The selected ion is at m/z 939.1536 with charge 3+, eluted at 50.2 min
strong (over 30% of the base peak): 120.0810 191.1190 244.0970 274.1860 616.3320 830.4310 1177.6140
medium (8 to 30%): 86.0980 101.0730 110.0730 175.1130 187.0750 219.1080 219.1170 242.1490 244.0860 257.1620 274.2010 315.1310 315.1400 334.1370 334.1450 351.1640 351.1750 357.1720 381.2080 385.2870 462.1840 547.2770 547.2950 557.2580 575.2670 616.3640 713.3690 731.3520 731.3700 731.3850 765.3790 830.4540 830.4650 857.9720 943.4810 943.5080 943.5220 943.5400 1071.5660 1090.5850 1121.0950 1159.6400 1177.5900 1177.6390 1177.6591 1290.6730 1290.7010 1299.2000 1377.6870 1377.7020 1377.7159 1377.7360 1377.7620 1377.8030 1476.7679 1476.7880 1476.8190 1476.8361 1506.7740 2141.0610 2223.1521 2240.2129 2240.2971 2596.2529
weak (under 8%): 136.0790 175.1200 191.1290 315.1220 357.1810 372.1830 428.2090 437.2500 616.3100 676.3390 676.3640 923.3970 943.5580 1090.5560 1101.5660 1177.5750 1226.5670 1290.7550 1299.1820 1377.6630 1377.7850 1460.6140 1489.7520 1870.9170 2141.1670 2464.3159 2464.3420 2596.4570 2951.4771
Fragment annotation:
| m/z | ion |
|---|---|
| 86.0980 | imm L/I |
| 110.0730 | imm H |
| 120.0810 | imm F |
| 175.1200 | y1 |
| 191.1190 | a2 |
| 219.1170 | b2 |
| 242.1490 | int. QL |
| 257.1620 | y2-NH3 |
| 274.1860 | y2 |
| 315.1310 | int. ADQ |
| 334.1370 | b3 |
| 357.1810 | y6-H2O^2 |
| 372.1830 | y3-NH3 |
| 616.3320 | y5 |
| 713.3690 | y6-H2O |
| 731.3700 | y6 |
| 830.4310 | y7 |
| 857.9720 | y15^2 |
| 943.5220 | y8 |
| 1071.5660 | y19^2 |
| 1090.5850 | y9 |
| 1101.5660 | b10 |
| 1121.0950 | y20^2 |
| 1177.6140 | y10 |
| 1177.6390 | y21^2 |
| 1290.6730 | y23-NH3^2 |
| 1290.7010 | y11 |
| 1299.1820 | y23^2 |
| 1377.7360 | y12 |
| 1476.8190 | y13 |
| 2223.1521 | y20-H2O |
| 2464.3159 | y22-H2O |
Candidate sequences:
1) FADQLVADQLHTVSLSFLVDNLDVR - 0.99
Mods: none
Molecular formula: C126H199N33O40
Error: -5.8 ppm
Intensity explained: 47%
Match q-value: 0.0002
Observed mass: 2814.439 Da
Residues whose order the peaks leave open: F1-A2, A7-L10, H11-T12, N21-D23

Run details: Sample species: Streptomyces globisporus. Streptomyces isolates from the rhizosphere of wild medicinal plants are screened for novel bioactive compounds, with shotgun proteomics used to support discovery and characterization. Isolates were grown in ISP-4 broth for three days and their intracellular proteins were profiled. The sample: material: mycelium; setting: rhizosphere isolate of wild medicinal plants; medium: ISP-4 broth; time: 3 days growth; extract: intracellular proteins, tryptic digest. The digestion used trypsin. Instrument = TripleTOF 5600.